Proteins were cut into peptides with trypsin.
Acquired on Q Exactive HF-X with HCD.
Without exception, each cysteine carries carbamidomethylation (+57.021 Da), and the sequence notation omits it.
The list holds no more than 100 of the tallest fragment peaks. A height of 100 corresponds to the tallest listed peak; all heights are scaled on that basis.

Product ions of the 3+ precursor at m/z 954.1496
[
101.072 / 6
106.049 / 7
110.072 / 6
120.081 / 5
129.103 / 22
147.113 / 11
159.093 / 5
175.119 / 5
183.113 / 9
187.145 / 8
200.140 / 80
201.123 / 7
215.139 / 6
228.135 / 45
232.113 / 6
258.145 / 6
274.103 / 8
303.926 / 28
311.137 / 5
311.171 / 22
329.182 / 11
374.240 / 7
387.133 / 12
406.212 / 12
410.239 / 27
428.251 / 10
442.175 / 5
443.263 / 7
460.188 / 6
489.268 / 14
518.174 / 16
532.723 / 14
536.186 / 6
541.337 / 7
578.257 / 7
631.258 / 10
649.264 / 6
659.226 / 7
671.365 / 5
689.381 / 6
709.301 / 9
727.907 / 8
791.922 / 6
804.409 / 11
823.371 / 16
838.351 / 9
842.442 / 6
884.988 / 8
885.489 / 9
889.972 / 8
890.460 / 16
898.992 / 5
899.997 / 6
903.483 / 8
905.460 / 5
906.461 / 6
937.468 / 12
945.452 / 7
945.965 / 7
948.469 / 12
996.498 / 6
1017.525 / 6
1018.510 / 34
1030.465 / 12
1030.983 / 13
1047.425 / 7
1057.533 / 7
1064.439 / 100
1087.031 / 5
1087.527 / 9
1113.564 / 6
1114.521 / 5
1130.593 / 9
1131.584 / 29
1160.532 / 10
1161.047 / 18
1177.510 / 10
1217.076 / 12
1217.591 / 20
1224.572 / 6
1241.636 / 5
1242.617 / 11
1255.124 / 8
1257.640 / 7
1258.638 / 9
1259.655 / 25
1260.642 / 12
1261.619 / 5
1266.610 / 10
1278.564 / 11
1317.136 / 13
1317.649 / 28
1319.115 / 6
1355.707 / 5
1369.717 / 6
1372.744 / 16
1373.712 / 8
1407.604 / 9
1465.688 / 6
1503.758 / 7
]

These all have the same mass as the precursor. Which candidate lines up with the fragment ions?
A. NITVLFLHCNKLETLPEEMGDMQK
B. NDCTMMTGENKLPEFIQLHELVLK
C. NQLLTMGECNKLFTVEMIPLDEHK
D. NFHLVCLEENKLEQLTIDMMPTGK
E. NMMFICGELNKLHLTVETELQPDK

The answer is A, NITVLFLHCNKLETLPEEMGDMQK.

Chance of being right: 0.90
Matched peaks: 1064.44 y9 | 200.14 a2 | 228.14 b2 | 1317.65 y22^2 isotope | 410.24 b4-H2O | 129.10 y1-H2O | 311.17 b3-H2O | 890.46 b15-NH3^2 | 532.72 y9^2 | 1317.14 y22^2 | 948.47 precursor-NH3^3 | 1030.47 y17^2 | 406.21 y3 | 1217.08 y20^2 | 1278.56 y11 | 147.11 y1 | 329.18 b3 | 1177.51 y10 | 428.25 b4 | 1266.61 y21^2 | 1160.53 y19^2 | 709.30 y6 | 1407.60 y12 | 838.35 y7 | 183.11 internal-TV-H2O | 889.97 b15-H2O^2 | 1373.71 y23^2 | 187.15 internal-IT-CO | 1047.43 y9-NH3 | 201.12 internal-TV | 541.34 b5 | 578.26 y5 | 791.92 b13^2 | 101.07 imm(Q) | 215.14 internal-IT | 110.07 imm(H) | 842.44 b14^2 | 258.15 y2-NH3 | 898.99 b15^2 | 120.08 imm(F) | 671.37 b6-NH3